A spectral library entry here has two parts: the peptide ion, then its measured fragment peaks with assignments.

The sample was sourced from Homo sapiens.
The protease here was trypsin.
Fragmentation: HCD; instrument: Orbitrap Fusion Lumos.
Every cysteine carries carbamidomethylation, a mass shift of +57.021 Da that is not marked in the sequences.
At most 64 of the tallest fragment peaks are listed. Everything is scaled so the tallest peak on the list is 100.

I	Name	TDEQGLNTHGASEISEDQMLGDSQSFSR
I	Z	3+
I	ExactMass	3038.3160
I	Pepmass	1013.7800
175.118(13%) = y1+
178.282(33%)
204.087(6%)
217.081(16%) = b2+
240.097(5%)
244.092(10%) = internal-DQ
251.121(5%)
260.106(5%) = internal-QM
262.150(7%) = y2+
304.095(6%)
332.108(6%) = internal-SED
346.124(7%) = b3+
373.137(5%) = internal-DEQ
375.132(5%) = internal-DQM
409.219(9%) = y3+
460.165(6%) = internal-SEDQ
474.182(5%) = b4+
496.250(14%) = y4+
555.291(5%)
577.275(5%)
624.308(5%) = y5+
671.289(5%)
692.303(6%)
711.342(28%) = y6+
785.867(6%)
826.369(20%) = y7+
864.353(12%)
883.389(100%) = y8+
893.380(6%)
901.391(7%)
947.902(5%) = b18-H2O++
951.383(16%)
956.910(7%) = b18++
962.424(6%)
996.472(75%) = y9+
1004.458(5%)
1022.430(8%) = b19++
1036.002(7%)
1098.449(11%)
1106.474(5%) = b11-H2O+
1117.476(12%)
1124.495(6%) = b11+
1125.500(6%) = b11+ 13C
1127.515(39%) = y10+
1199.520(6%)
1212.498(7%)
1238.544(9%) = y11-NH3+
1255.573(11%) = y11+
1275.566(6%)
1279.585(7%)
1284.080(5%)
1299.529(13%)
1313.599(8%)
1336.611(5%)
1340.570(14%) = b13+
1370.609(13%) = y12+
1383.542(6%)
1400.571(20%)
1453.655(20%) = b14+
1499.647(6%) = y13+
1570.725(16%)
1586.669(10%) = y14+
1669.724(5%) = b16+
1784.748(7%) = b17+
Estimated confidence: very strong

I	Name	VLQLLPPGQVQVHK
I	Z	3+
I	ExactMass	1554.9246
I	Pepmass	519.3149
110.071(4%) = immonium H
120.081(3%)
136.076(18%)
147.113(4%) = y1+
149.045(10%)
167.055(12%)
175.119(3%)
183.149(3%)
185.165(23%) = a2+
197.128(3%)
199.180(4%)
213.159(10%) = b2+
214.155(5%)
221.084(5%)
223.063(4%)
225.043(3%)
233.092(3%)
239.095(9%)
242.150(16%)
250.118(7%)
267.116(3%)
270.108(5%)
272.171(3%)
281.051(16%)
284.171(4%) = y2+
299.061(73%)
306.160(3%)
337.223(3%)
341.218(11%) = b3+
344.976(10%)
355.234(15%) = internal-LQL
359.028(10%)
397.870(7%)
415.036(28%)
422.227(3%)
431.231(3%)
442.594(7%)
446.753(11%) = y8++
454.302(4%) = b4+
486.274(12%)
495.279(100%) = y9++
551.822(6%) = y10++
567.385(3%) = b5+
581.821(8%)
596.302(7%)
601.770(3%)
610.366(4%) = y5+
663.387(3%)
663.884(4%) = y12-NH3++
675.355(3%)
676.359(3%)
703.409(6%)
706.387(5%)
744.403(11%)
795.446(5%) = y7+
807.420(4%)
822.425(3%)
823.427(5%)
843.446(4%)
851.478(3%)
881.461(3%)
892.498(20%) = y8+
989.550(35%) = y9+
1102.634(3%) = y10+
Estimated confidence: very strong

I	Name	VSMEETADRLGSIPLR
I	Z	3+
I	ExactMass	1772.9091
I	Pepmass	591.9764
129.102(2%)
143.081(2%)
143.118(1%) = internal-LG-CO
159.113(10%) = a2+
171.113(1%) = internal-LG
175.119(5%) = y1+
178.285(1%)
187.108(9%) = b2+
191.085(3%) = internal-SM-CO
215.139(1%)
219.080(2%) = internal-SM
233.095(3%) = internal-ME-CO
261.090(4%) = internal-ME
300.138(4%) = b3-H2O+
348.122(1%) = internal-SME
368.229(2%) = y3-NH3+
385.256(4%) = y3+
456.293(8%) = y8++
513.806(3%) = y9++
513.943(1%)
523.940(1%)
529.943(1%) = y14+++
549.325(8%) = y10++
585.371(1%) = y5+
599.848(24%) = y11++
642.393(4%) = y6+
651.843(1%)
655.364(6%) = y12-H2O++
664.370(42%) = y12++
701.377(2%)
710.879(1%)
719.885(8%) = y13-H2O++
728.891(59%) = y13++
755.476(2%) = y7+
776.399(1%)
785.406(1%) = y14-H2O++
794.411(71%) = y14++
819.441(1%)
819.934(2%)
828.922(10%) = y15-H2O++
837.926(100%) = y15++
842.919(6%)
899.398(2%)
962.468(2%)
984.501(2%)
1012.484(2%)
1075.550(1%)
Estimated confidence: very strong